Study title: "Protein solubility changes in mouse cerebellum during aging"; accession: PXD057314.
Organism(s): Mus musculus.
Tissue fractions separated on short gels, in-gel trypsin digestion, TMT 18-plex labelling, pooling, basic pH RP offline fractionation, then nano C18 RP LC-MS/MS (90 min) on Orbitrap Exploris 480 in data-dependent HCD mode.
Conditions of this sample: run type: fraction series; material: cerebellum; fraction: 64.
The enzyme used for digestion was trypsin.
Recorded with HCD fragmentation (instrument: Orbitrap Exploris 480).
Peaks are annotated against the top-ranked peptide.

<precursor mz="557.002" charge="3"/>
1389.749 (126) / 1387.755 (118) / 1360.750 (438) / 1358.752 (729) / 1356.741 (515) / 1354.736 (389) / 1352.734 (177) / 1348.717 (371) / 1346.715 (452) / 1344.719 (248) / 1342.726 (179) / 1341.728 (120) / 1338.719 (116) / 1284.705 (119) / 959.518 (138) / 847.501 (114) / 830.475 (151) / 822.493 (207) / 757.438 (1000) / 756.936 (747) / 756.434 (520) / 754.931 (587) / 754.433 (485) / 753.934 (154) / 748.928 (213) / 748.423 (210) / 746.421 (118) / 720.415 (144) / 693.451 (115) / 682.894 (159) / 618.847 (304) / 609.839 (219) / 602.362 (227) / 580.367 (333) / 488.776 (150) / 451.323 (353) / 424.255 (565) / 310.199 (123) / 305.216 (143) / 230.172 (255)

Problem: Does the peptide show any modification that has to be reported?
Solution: Yes. To report: a TMTpro tag on the N-terminus and a TMTpro tag on K9.

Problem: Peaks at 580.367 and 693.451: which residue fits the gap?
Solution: Difference 113.084, in line with leucine or isoleucine (L/I) (residue mass 113.084).

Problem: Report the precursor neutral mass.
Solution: The value is 1667.984 Da, the product of (m/z − 1.00728) and 3.

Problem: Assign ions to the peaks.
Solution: y1 +K[TMTpro] 451.323; y2 +E 580.367; y3 +L 693.451; y4 +E 822.493; b3^2 +[TMTpro]-TGR 310.199; b5 +LD 847.501; b5^2 424.255; b6^2 +E 488.776; b8^2 +LE 609.839; b3-NH3 602.362; b5-NH3 830.475; b6-NH3 959.518; cleaved tag 305.216

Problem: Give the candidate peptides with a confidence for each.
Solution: [TMTpro]-TGRLDELEK[TMTpro] (prob. 0.99)